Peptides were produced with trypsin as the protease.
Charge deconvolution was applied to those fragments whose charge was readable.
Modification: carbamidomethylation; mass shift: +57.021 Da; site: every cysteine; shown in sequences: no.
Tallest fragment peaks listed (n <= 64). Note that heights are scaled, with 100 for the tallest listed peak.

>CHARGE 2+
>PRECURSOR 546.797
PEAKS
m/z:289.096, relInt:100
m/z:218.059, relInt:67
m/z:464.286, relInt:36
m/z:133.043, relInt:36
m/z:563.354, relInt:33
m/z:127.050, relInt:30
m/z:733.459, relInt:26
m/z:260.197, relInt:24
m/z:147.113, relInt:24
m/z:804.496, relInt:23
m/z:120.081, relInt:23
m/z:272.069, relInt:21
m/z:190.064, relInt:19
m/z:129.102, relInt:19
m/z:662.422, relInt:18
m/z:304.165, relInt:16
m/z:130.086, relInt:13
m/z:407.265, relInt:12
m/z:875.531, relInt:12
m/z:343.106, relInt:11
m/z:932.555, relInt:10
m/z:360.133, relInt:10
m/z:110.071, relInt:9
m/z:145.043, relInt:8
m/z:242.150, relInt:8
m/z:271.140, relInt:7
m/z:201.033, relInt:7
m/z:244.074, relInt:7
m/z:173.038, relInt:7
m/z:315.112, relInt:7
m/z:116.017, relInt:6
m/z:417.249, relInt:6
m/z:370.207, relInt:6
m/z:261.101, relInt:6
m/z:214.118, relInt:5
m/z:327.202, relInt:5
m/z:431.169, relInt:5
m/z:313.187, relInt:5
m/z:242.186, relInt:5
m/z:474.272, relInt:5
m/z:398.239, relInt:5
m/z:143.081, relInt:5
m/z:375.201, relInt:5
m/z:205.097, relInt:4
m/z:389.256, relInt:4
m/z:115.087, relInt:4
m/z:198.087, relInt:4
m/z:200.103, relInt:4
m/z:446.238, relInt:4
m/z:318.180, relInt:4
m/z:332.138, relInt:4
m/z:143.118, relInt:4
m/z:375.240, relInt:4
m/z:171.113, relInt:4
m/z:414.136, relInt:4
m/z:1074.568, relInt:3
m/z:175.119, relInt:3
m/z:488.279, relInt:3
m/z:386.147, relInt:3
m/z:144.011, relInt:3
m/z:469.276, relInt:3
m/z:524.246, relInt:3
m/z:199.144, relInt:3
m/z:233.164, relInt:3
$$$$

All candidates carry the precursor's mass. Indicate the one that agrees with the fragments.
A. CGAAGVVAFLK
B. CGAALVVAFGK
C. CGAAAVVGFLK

C fits best. Counting the matched b and y ions gives 10 for A, 8 for B and 14 for C.

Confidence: 0.99
Ion assignments: 115.087 is int AA-28, 120.081 is imm. F, 129.102 is y1-18, 130.086 is y1-17, 133.043 is a1, 143.081 is int AA, 143.118 is int AV-28, 147.113 is y1, 171.113 is int AV, 190.064 is a2, 199.144 is int VV, 200.103 is int GAA, 205.097 is int GF, 214.118 is int AAA, 218.059 is b2, 242.150 is int AAV, 242.186 is y2-18, 260.197 is y2, 261.101 is a3, 271.140 is int GAAA, 289.096 is b3, 304.165 is int VGF, 313.187 is int AAAV, 318.180 is int GFL, 327.202 is int AVVG, 332.138 is a4, 360.133 is b4, 389.256 is y3-18, 407.265 is y3, 417.249 is int VGFL, 431.169 is b5, 464.286 is y4, 563.354 is y5, 662.422 is y6, 733.459 is y7, 804.496 is y8, 875.531 is y9, 932.555 is y10